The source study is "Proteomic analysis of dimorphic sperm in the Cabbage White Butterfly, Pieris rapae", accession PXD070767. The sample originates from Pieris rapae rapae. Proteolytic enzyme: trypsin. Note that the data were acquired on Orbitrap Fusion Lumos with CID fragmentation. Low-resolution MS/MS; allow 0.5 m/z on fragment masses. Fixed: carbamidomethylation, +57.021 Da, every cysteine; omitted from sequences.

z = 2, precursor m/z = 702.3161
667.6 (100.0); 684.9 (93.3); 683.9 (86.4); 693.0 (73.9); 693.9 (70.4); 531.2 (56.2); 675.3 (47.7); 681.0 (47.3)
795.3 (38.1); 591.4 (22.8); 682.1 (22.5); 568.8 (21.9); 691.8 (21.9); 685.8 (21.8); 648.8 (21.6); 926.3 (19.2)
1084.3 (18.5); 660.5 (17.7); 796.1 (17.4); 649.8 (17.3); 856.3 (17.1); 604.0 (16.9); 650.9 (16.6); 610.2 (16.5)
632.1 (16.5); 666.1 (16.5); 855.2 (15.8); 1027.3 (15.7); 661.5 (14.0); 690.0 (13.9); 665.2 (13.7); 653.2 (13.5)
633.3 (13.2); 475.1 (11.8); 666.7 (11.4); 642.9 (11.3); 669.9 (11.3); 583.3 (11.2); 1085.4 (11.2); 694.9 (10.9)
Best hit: YGVGTMTYPDGSR
Match confidence: 99%
PTMs: none
Elemental formula: C60H90N16O21S
Monoisotopic mass: 1402.6187 Da
Precursor mass error: -0.8 ppm
Matched intensity: 23%
Stretches of unproven order: Y1-V3, T7-Y8, P9-R13
Interpreted peaks: y5 = 531.2 | y7 = 795.3 | y8 = 926.3 | y9 = 1027.3 | y10 = 1084.3 | b8-H2O = 855.2 | precursor-H2O^2+ = 693.0 | y7 isotope = 796.1